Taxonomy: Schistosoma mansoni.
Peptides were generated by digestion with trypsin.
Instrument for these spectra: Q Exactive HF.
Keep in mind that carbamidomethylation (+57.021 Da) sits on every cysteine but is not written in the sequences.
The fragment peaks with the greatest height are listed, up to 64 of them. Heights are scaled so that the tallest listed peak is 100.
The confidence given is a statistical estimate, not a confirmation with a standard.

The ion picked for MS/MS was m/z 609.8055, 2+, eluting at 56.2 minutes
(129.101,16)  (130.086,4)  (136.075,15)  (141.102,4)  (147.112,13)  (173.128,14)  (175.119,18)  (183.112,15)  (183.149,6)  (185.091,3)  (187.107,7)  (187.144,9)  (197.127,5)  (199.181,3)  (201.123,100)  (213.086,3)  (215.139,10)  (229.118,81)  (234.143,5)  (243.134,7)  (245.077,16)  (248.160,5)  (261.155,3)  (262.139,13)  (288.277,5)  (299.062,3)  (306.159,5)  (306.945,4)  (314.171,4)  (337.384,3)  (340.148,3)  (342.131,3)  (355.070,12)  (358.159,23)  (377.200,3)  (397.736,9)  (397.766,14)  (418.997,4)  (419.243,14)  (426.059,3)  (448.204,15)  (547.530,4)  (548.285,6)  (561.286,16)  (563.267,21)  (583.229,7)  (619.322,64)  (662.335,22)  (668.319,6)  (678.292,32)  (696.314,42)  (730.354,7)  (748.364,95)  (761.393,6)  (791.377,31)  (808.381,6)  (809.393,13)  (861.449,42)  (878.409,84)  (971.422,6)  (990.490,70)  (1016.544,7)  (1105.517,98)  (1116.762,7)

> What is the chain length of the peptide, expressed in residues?
Number of residues: 10.

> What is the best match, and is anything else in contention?
IDELEAELMR
ID confidence: 99%

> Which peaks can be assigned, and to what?
175.119: y1
201.123: a2
215.139: internal EL-CO
229.118: b2
243.134: internal EL
245.077: internal DE
306.159: y2
314.171: internal LEA
340.148: b3-H2O
358.159: b3
419.243: y3
548.285: y4
619.322: y5
730.354: y6-H2O
748.364: y6
861.449: y7
990.490: y8
1105.517: y9
Another precursor seems to contribute: LGHCDLIEEVTIGEDK [z=3] - y1 147.112, y2 262.139, y4 448.204, y5 561.286, b5 583.229, y6 662.335, b6 696.314, b7 809.393